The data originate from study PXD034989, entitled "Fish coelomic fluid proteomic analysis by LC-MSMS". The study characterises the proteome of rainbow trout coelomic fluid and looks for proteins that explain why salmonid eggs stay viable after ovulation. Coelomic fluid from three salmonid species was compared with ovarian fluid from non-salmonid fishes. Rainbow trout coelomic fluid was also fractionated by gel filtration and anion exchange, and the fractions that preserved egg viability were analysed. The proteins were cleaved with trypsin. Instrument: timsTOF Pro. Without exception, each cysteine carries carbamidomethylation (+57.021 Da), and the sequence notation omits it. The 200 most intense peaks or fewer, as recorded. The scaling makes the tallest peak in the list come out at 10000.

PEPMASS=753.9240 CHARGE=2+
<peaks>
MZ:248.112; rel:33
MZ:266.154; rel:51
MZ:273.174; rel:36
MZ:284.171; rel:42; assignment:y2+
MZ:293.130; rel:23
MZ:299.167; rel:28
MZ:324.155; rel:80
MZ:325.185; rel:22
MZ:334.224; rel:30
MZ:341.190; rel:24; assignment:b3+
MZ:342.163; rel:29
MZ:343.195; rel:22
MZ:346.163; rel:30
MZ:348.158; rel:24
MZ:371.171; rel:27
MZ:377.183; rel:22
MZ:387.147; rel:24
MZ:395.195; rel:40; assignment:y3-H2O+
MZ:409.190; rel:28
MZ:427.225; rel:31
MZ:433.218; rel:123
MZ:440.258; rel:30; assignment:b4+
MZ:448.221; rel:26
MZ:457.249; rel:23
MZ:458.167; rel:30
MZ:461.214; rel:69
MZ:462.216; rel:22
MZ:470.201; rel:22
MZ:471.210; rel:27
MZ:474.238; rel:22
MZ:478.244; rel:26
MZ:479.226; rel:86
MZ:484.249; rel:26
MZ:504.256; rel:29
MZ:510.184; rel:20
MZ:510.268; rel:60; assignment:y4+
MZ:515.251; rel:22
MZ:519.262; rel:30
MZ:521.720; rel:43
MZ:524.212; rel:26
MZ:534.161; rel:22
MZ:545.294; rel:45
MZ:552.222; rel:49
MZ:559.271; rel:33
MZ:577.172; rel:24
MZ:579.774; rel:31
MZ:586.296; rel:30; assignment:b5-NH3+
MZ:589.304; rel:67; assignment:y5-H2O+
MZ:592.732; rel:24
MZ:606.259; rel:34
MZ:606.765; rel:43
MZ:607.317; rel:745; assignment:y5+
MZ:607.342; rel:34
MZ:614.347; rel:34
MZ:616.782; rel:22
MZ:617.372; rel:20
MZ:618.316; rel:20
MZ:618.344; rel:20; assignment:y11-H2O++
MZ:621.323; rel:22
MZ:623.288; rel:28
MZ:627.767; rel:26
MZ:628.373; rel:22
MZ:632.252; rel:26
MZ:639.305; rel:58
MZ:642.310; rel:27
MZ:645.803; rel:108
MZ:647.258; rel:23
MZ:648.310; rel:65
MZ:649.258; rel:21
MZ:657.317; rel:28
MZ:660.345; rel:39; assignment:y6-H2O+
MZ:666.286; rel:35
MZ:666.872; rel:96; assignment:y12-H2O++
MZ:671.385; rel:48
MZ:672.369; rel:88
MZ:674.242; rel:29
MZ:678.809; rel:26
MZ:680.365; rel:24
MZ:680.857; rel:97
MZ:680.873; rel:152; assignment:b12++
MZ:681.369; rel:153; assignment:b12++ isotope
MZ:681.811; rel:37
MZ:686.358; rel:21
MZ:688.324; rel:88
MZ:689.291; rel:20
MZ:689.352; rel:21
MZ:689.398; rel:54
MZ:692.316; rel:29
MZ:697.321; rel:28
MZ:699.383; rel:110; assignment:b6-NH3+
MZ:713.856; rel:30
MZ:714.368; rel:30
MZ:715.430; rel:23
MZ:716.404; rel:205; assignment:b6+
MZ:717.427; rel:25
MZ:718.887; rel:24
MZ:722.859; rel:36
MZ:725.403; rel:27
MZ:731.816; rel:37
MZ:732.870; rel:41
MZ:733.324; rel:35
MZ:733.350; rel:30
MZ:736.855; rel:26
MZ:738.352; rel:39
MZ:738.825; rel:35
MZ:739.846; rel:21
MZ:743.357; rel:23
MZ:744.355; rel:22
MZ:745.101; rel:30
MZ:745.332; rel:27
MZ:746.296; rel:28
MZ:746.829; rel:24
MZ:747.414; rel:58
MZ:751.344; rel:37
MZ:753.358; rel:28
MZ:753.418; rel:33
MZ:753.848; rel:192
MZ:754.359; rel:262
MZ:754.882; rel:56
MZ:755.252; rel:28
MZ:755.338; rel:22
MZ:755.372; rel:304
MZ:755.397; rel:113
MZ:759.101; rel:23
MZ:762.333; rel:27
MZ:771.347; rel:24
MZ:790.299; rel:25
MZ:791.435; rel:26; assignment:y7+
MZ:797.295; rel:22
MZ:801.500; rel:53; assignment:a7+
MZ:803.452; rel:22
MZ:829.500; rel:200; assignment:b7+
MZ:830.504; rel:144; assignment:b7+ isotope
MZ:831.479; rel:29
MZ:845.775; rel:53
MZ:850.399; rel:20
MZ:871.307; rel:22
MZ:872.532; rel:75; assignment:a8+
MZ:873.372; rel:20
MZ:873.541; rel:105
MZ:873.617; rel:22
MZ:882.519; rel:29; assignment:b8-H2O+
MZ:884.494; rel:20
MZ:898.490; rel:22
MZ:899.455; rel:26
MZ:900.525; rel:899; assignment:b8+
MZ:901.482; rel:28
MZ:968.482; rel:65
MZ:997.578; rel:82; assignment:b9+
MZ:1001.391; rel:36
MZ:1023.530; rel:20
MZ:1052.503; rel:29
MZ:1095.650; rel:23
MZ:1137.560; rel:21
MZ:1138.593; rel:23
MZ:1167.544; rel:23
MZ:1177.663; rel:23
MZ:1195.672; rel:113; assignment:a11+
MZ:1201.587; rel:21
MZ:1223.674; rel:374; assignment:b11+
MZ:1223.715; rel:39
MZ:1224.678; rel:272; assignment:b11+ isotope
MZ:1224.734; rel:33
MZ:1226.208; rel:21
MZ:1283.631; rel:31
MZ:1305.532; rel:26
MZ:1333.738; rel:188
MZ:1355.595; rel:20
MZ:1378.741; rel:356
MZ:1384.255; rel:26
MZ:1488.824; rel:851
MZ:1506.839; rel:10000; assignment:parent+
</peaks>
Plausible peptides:
1) RPSVYILAPPEHK (prob. 0.90)
Modified residues: none
Calculated mass: 1505.8354 Da
Bonds covered: 8 of 12
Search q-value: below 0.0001
Measured neutral mass: 1505.833 Da
Stretches of unproven order: R1-S3, Y5-I6, P10-E11